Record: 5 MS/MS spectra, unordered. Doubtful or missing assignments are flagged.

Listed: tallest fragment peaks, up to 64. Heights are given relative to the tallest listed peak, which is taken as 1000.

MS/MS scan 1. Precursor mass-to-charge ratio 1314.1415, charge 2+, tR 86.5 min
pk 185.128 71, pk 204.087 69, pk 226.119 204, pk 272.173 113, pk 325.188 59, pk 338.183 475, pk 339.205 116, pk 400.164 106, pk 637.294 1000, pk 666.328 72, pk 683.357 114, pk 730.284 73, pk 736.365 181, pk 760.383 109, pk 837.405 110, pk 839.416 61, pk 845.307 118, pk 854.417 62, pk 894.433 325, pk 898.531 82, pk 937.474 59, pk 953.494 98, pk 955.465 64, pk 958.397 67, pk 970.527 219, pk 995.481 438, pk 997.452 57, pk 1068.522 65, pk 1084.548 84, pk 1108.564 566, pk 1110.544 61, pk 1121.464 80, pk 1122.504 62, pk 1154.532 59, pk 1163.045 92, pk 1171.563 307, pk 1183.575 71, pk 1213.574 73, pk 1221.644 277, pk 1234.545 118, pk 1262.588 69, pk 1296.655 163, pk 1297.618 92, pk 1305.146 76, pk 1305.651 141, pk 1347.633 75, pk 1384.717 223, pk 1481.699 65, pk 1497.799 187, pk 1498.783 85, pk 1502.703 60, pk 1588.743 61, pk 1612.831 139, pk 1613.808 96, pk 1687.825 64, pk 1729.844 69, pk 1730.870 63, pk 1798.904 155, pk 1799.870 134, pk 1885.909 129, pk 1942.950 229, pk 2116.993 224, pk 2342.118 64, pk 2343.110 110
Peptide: ALTPQC(pam)GSGEDLYILTGTVPSDYR, 90%
Annotated peaks:
pk 185.128 71 b2, pk 204.087 69 n/a, pk 226.119 204 internal PQ, pk 272.173 113 n/a, pk 325.188 59 n/a, pk 338.183 475 y2, pk 339.205 116 n/a, pk 400.164 106 internal PQC(pam), pk 637.294 1000 y5, pk 666.328 72 n/a, pk 683.357 114 n/a, pk 730.284 73 n/a, pk 736.365 181 y6, pk 760.383 109 n/a, pk 837.405 110 y7, pk 839.416 61 n/a, pk 845.307 118 n/a, pk 854.417 62 n/a, pk 894.433 325 y8, pk 898.531 82 n/a, pk 937.474 59 n/a, pk 953.494 98 n/a, pk 955.465 64 n/a, pk 958.397 67 n/a, pk 970.527 219 n/a, pk 995.481 438 y9, pk 997.452 57 b10-H2O, pk 1068.522 65 n/a, pk 1084.548 84 n/a, pk 1108.564 566 y10, pk 1110.544 61 n/a, pk 1121.464 80 n/a, pk 1122.504 62 n/a, pk 1154.532 59 n/a, pk 1163.045 92 y21-NH3++, pk 1171.563 307 y21++, pk 1183.575 71 n/a, pk 1213.574 73 y22-NH3++, pk 1221.644 277 y11, pk 1234.545 118 n/a, pk 1262.588 69 n/a, pk 1296.655 163 n/a, pk 1297.618 92 n/a, pk 1305.146 76 precursor-H2O++, pk 1305.651 141 precursor-H2O++ M+1, pk 1347.633 75 n/a, pk 1384.717 223 y12, pk 1481.699 65 n/a, pk 1497.799 187 y13, pk 1498.783 85 n/a, pk 1502.703 60 b14-NH3, pk 1588.743 61 n/a, pk 1612.831 139 y14, pk 1613.808 96 n/a, pk 1687.825 64 n/a, pk 1729.844 69 n/a, pk 1730.870 63 n/a, pk 1798.904 155 y16, pk 1799.870 134 n/a, pk 1885.909 129 y17, pk 1942.950 229 y18, pk 2116.993 224 y19, pk 2342.118 64 y21, pk 2343.110 110 y21 M+1

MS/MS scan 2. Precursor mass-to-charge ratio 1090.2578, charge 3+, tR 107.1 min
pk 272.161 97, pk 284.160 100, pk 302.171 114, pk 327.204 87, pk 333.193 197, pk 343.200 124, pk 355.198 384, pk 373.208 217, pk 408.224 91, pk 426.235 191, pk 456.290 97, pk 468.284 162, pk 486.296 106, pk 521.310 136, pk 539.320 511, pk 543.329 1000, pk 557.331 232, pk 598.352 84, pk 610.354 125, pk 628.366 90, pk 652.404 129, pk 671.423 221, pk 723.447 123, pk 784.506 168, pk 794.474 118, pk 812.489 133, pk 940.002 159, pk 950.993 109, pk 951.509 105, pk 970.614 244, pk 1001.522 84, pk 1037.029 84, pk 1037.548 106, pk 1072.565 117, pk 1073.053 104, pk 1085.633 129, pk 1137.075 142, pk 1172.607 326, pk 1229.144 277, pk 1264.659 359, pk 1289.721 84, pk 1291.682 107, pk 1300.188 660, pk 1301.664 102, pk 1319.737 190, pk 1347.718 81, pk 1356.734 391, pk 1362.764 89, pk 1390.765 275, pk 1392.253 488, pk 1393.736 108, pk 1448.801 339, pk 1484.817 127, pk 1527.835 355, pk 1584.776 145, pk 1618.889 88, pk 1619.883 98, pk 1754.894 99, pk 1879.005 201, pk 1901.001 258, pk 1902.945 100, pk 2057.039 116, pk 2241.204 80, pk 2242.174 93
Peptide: unassigned

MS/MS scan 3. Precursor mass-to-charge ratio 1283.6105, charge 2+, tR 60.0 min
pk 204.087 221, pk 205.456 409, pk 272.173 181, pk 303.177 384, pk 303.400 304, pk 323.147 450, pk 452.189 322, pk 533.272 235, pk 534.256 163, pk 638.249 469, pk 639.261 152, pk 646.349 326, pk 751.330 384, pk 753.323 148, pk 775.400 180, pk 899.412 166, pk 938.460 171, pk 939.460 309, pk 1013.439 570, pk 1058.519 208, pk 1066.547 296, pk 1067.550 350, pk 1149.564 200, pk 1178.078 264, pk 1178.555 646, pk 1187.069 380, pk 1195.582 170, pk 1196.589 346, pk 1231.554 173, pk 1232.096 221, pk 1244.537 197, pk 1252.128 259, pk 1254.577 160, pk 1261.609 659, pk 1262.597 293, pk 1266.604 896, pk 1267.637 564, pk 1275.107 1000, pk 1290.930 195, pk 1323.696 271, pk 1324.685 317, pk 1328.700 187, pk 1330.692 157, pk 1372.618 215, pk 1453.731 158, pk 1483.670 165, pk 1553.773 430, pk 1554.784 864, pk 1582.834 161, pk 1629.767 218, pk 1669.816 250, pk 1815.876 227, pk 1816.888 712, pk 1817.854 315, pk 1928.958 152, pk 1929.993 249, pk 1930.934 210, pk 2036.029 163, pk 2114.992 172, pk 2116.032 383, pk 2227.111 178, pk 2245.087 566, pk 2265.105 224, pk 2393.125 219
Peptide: (cam)-HQEGEIFDTEKEKYEITEQR, 45%; or H(cam)QEGEIFDTEKEKYEITEQR, 30%
The site of the modification is ambiguous.
Annotated peaks, taking the likeliest candidate:
pk 204.087 221 n/a, pk 205.456 409 n/a, pk 272.173 181 n/a, pk 303.177 384 y2, pk 303.400 304 n/a, pk 323.147 450 b2, pk 452.189 322 b3, pk 533.272 235 y4, pk 534.256 163 n/a, pk 638.249 469 b5, pk 639.261 152 n/a, pk 646.349 326 y5, pk 751.330 384 b6, pk 753.323 148 n/a, pk 775.400 180 y6, pk 899.412 166 n/a, pk 938.460 171 y7, pk 939.460 309 n/a, pk 1013.439 570 b8, pk 1058.519 208 n/a, pk 1066.547 296 y8, pk 1067.550 350 y8 M+1, pk 1149.564 200 n/a, pk 1178.078 264 n/a, pk 1178.555 646 y9-NH3, pk 1187.069 380 n/a, pk 1195.582 170 y9, pk 1196.589 346 n/a, pk 1231.554 173 n/a, pk 1232.096 221 n/a, pk 1244.537 197 n/a, pk 1252.128 259 n/a, pk 1254.577 160 n/a, pk 1261.609 659 n/a, pk 1262.597 293 n/a, pk 1266.604 896 n/a, pk 1267.637 564 n/a, pk 1275.107 1000 precursor-NH3++, pk 1290.930 195 n/a, pk 1323.696 271 y10, pk 1324.685 317 n/a, pk 1328.700 187 n/a, pk 1330.692 157 n/a, pk 1372.618 215 n/a, pk 1453.731 158 n/a, pk 1483.670 165 n/a, pk 1553.773 430 y12, pk 1554.784 864 n/a, pk 1582.834 161 n/a, pk 1629.767 218 n/a, pk 1669.816 250 n/a, pk 1815.876 227 y14, pk 1816.888 712 n/a, pk 1817.854 315 n/a, pk 1928.958 152 y15, pk 1929.993 249 n/a, pk 1930.934 210 n/a, pk 2036.029 163 n/a, pk 2114.992 172 y17, pk 2116.032 383 n/a, pk 2227.111 178 n/a, pk 2245.087 566 n/a, pk 2265.105 224 n/a, pk 2393.125 219 n/a

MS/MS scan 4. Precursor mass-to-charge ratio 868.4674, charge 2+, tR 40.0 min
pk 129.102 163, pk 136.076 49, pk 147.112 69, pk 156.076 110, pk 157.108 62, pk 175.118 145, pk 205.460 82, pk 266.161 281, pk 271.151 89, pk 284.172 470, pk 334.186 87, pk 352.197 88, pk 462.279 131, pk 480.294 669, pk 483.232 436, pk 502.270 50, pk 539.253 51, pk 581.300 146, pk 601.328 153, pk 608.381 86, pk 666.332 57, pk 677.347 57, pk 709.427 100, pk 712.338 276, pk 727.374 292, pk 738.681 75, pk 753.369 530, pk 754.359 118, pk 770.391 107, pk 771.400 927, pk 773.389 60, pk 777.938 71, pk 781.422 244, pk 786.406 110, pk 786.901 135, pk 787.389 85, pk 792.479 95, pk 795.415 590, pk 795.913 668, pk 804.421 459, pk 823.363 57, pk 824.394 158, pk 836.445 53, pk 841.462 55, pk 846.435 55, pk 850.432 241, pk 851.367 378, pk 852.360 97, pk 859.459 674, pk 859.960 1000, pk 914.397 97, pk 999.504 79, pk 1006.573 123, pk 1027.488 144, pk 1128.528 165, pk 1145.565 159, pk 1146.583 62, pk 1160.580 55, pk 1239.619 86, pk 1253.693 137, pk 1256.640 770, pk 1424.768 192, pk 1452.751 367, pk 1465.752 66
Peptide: RNPDTQW(ox)ITKPVHK, 90%
Annotated peaks:
pk 129.102 163 y1-H2O, pk 136.076 49 n/a, pk 147.112 69 y1, pk 156.076 110 n/a, pk 157.108 62 n/a, pk 175.118 145 n/a, pk 205.460 82 n/a, pk 266.161 281 y2-H2O, pk 271.151 89 b2, pk 284.172 470 y2, pk 334.186 87 internal PVH, pk 352.197 88 n/a, pk 462.279 131 y4-H2O, pk 480.294 669 y4, pk 483.232 436 b4, pk 502.270 50 n/a, pk 539.253 51 n/a, pk 581.300 146 n/a, pk 601.328 153 n/a, pk 608.381 86 y5, pk 666.332 57 n/a, pk 677.347 57 b11++, pk 709.427 100 y6, pk 712.338 276 b6, pk 727.374 292 n/a, pk 738.681 75 n/a, pk 753.369 530 n/a, pk 754.359 118 n/a, pk 770.391 107 n/a, pk 771.400 927 n/a, pk 773.389 60 n/a, pk 777.938 71 n/a, pk 781.422 244 y13-H2O++, pk 786.406 110 b13-H2O++, pk 786.901 135 b13-NH3++, pk 787.389 85 n/a, pk 792.479 95 n/a, pk 795.415 590 b13++, pk 795.913 668 b13++ M+1, pk 804.421 459 n/a, pk 823.363 57 n/a, pk 824.394 158 n/a, pk 836.445 53 n/a, pk 841.462 55 n/a, pk 846.435 55 n/a, pk 850.432 241 n/a, pk 851.367 378 n/a, pk 852.360 97 n/a, pk 859.459 674 precursor-H2O++, pk 859.960 1000 precursor-NH3++, pk 914.397 97 b7, pk 999.504 79 n/a, pk 1006.573 123 y8-H2O, pk 1027.488 144 b8, pk 1128.528 165 b9, pk 1145.565 159 n/a, pk 1146.583 62 n/a, pk 1160.580 55 n/a, pk 1239.619 86 b10-NH3, pk 1253.693 137 y10, pk 1256.640 770 b10, pk 1424.768 192 a12, pk 1452.751 367 b12, pk 1465.752 66 y12

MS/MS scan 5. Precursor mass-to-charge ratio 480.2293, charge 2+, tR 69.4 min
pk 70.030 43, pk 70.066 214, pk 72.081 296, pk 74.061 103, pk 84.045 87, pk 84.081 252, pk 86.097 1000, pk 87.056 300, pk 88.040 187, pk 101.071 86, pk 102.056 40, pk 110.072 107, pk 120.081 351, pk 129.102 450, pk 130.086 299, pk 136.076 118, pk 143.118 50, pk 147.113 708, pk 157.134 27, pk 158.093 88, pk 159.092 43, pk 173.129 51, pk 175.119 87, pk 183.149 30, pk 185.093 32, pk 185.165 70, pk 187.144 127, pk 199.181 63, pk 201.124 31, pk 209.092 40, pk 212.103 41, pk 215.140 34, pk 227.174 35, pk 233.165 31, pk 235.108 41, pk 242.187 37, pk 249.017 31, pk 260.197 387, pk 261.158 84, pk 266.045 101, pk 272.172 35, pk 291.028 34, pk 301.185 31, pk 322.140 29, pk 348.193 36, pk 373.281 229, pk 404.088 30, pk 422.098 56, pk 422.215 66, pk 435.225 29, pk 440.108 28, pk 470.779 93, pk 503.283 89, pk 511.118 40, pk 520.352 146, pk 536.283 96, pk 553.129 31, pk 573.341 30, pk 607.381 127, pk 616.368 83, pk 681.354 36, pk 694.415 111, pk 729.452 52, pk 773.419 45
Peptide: NC(triox)SSFLIK, 90%
Annotated peaks:
pk 70.030 43 n/a, pk 70.066 214 n/a, pk 72.081 296 n/a, pk 74.061 103 n/a, pk 84.045 87 n/a, pk 84.081 252 Imm-K-NH3, pk 86.097 1000 Imm-L/I, pk 87.056 300 a1, pk 88.040 187 n/a, pk 101.071 86 n/a, pk 102.056 40 n/a, pk 110.072 107 n/a, pk 120.081 351 Imm-F, pk 129.102 450 y1-H2O, pk 130.086 299 y1-NH3, pk 136.076 118 n/a, pk 143.118 50 n/a, pk 147.113 708 y1, pk 157.134 27 n/a, pk 158.093 88 n/a, pk 159.092 43 n/a, pk 173.129 51 n/a, pk 175.119 87 n/a, pk 183.149 30 n/a, pk 185.093 32 n/a, pk 185.165 70 n/a, pk 187.144 127 n/a, pk 199.181 63 internal LI-CO, pk 201.124 31 n/a, pk 209.092 40 n/a, pk 212.103 41 n/a, pk 215.140 34 n/a, pk 227.174 35 internal LI, pk 233.165 31 internal FL-CO, pk 235.108 41 internal SF, pk 242.187 37 y2-H2O, pk 249.017 31 b2-NH3, pk 260.197 387 y2, pk 261.158 84 internal FL, pk 266.045 101 b2, pk 272.172 35 n/a, pk 291.028 34 n/a, pk 301.185 31 n/a, pk 322.140 29 internal SSF, pk 348.193 36 internal SFL, pk 373.281 229 y3, pk 404.088 30 n/a, pk 422.098 56 b4-H2O, pk 422.215 66 n/a, pk 435.225 29 internal SSFL, pk 440.108 28 b4, pk 470.779 93 n/a, pk 503.283 89 n/a, pk 511.118 40 n/a, pk 520.352 146 y4, pk 536.283 96 n/a, pk 553.129 31 n/a, pk 573.341 30 n/a, pk 607.381 127 y5, pk 616.368 83 n/a, pk 681.354 36 n/a, pk 694.415 111 y6, pk 729.452 52 n/a, pk 773.419 45 n/a

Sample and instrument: The sample is from Homo sapiens. The study examines how H3.3K27M oncohistones drive CREB5/ID1 expression to sustain stem-like states in diffuse intrinsic pontine glioma (DIPG) cells, and how CREB5 works with the chromatin remodeler BRG1. This dataset is an anti-Flag immunoprecipitation mass spectrometry experiment in DIPG cells, comparing a Flag-tagged bait with an empty vector control. Sample details: material: cells; extract: anti-Flag immunoprecipitation. Peptides were generated by digestion with trypsin. Acquisition: HCD on Q Exactive HF.